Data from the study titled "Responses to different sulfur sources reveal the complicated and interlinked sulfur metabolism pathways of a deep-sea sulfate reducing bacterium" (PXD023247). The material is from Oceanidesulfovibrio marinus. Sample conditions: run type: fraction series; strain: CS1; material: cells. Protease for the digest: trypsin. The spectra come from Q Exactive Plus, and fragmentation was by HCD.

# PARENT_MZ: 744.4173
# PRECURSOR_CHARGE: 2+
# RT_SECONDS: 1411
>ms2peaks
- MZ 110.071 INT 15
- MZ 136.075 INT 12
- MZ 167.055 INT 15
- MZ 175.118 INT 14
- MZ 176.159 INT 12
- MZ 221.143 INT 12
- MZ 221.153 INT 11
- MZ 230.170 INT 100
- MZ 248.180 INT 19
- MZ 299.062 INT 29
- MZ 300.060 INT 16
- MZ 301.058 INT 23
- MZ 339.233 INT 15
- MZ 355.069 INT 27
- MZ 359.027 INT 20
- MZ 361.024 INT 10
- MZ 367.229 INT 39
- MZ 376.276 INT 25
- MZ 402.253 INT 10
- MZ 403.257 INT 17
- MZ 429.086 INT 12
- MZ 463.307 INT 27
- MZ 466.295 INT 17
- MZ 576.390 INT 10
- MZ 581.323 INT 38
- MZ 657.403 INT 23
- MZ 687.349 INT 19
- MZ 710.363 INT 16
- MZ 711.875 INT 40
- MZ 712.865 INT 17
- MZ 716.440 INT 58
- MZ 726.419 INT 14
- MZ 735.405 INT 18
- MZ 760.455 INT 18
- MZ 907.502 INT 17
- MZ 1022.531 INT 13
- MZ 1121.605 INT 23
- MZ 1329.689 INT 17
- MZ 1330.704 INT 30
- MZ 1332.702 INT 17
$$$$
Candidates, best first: {"(+229.16)-HVDEW(+15.99)ISK(+229.16)": "probable, 90%"}
Mods: a TMT 6/10/11-plex tag on the N-terminus, oxidation on W5 and a TMT 6/10/11-plex tag on K8
Monoisotopic mass: 1486.8186 Da
Precursor mass error: +1.0 ppm
Intensity explained: 44%
Bond coverage: 7 of 7
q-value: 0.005
Precursor neutral mass: 1486.820 Da
Order not fixed by the main ion series: none
Ion assignments: 230.170 cleaved tag; 367.229 b(1); 581.323 b(3); 463.307 y(2); 376.276 y(1); 1121.605 y(7); 735.405 precursor-18(2+); 760.455 y(4)-18; 466.295 b(2); 907.502 y(5); 710.363 b(4); 339.233 a(1); 110.071 immonium H; 1022.531 y(6); 576.390 y(3)